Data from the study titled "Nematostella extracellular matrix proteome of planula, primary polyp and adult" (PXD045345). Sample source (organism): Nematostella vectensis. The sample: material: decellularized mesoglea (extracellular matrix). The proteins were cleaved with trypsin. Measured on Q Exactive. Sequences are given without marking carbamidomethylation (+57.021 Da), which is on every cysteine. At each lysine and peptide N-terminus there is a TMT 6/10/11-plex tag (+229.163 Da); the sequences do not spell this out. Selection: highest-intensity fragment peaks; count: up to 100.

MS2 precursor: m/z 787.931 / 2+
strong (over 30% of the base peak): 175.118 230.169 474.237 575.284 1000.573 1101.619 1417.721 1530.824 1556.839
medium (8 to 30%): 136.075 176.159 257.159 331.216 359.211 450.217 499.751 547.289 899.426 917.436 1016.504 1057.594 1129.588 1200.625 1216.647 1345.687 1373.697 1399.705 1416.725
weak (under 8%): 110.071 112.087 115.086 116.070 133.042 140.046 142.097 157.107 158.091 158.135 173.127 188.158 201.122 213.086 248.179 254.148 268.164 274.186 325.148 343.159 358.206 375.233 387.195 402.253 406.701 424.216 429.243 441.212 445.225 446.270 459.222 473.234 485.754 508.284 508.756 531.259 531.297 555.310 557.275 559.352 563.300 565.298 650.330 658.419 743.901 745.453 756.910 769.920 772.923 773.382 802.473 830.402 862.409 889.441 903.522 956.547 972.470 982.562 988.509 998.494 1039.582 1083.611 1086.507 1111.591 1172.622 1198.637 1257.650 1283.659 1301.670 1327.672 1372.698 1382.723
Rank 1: EDTPTGSVIATVR - 99%
Calculated monoisotopic mass: 1573.8514 Da
Share of listed intensity explained: 60%
Measured neutral mass: 1573.847 Da
What each peak is: 175.118: y(1), 274.186: y(2), 375.233: y(3), 446.270: y(4), 559.352: y(5), 658.419: y(6), 745.453: y(7), 802.473: y(8), 903.522: y(9), 1000.573: y(10), 1101.619: y(11), 1216.647: y(12), 359.211: b(1), 474.237: b(2), 575.284: b(3), 773.382: b(5), 830.402: b(6), 917.436: b(7), 1016.504: b(8), 1129.588: b(9), 1200.625: b(10), 1301.670: b(11), 157.107: y(1)-H2O, 158.091: y(1)-NH3, 257.159: y(2)-NH3, 358.206: y(3)-NH3, 429.243: y(4)-NH3, 982.562: y(10)-H2O, 1083.611: y(11)-H2O, 1198.637: y(12)-H2O, 557.275: b(3)-H2O, 899.426: b(7)-H2O, 998.494: b(8)-H2O, 1283.659: b(11)-H2O, 1382.723: b(12)-H2O, 331.216: a(1), 547.289: a(3), 889.441: a(7), 988.509: a(8), 1172.622: a(10), 173.127: internal-TV-CO, 201.122: internal-TV, 343.159: internal-PTGS, 555.310: internal-PTGSVI, 112.087: Imm-R-NH3, 230.169: intact tag